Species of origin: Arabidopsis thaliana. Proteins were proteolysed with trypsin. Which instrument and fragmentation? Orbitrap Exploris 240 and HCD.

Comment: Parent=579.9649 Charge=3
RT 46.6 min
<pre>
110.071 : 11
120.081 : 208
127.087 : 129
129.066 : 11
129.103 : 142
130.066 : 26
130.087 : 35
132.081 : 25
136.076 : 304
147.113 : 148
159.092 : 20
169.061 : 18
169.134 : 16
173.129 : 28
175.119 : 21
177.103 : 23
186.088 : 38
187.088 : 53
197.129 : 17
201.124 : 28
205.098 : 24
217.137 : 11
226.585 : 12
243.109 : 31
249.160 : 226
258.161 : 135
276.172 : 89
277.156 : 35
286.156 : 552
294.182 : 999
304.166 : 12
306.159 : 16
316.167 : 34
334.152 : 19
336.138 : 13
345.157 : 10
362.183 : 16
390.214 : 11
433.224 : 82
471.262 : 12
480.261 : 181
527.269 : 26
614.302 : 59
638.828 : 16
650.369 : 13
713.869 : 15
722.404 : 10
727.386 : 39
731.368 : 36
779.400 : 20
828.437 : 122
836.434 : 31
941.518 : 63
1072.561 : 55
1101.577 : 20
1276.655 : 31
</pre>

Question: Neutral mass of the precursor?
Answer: In daltons, 1736.873, from (m/z − 1.00728) × 3.

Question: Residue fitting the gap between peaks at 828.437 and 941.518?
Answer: Taking the difference yields 113.081, in agreement with leucine or isoleucine (L/I), residue mass 113.084.

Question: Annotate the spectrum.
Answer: y1 +R = 175.119; y3 +TN = 390.214; y4 +H = 527.269; y5 +S = 614.302; y6 +L = 727.386; y7 +T = 828.437; y8 +I = 941.518; y8++ = 471.262; y9 +M = 1072.561; y11 +GF = 1276.655; y11++ = 638.828; y13++ +GQ = 731.368; b2 +YI = 277.156; y14-NH3++ = 779.400; b3-H2O = 316.167; a2 = 249.160; int. GQG = 243.109; int. GFM = 336.138; immonium H = 110.071; immonium F = 120.081; immonium Y = 136.076

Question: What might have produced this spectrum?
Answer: YIGQGFMITLSHTNR (0.99)

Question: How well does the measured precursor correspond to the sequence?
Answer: Calculated m/z: 579.9629; error: +3.5 ppm.